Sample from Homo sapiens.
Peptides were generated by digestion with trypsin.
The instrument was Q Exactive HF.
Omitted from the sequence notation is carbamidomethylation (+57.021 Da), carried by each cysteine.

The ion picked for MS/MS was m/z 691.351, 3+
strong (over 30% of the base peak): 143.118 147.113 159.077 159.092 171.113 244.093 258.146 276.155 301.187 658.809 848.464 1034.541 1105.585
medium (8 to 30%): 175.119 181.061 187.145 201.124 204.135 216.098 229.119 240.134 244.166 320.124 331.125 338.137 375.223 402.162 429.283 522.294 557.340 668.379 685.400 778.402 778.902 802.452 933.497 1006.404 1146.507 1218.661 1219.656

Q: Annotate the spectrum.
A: 143.12 -> internal-GI-CO, 147.11 -> y1, 159.09 -> imm W, 171.11 -> internal-GI, 201.12 -> internal-IS, 204.14 -> y2, 216.10 -> internal-SQ, 240.13 -> internal-GIS-H2O, 258.15 -> internal-GIS, 301.19 -> y3, 320.12 -> internal-SSY-H2O, 338.14 -> internal-SSY, 429.28 -> y4, 557.34 -> y5, 668.38 -> y6-NH3, 685.40 -> y6, 778.40 -> y13^2+, 778.90 -> y13^2+ 13C, 848.46 -> y7, 1034.54 -> y8, 1105.59 -> y9, 1218.66 -> y10, 1219.66 -> y10 13C

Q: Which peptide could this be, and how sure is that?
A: MSQGISSYLAWYQQKPGK - near certain, 99%

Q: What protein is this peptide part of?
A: Immunoglobulin kappa variable 1D-8 (IGKV1D-8, A0A087WSZ0), residues 47 to 64.

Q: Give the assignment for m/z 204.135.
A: It is y2 at m/z 204.135: the last 2 residues (GK), charge 1+.

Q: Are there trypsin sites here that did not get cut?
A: No.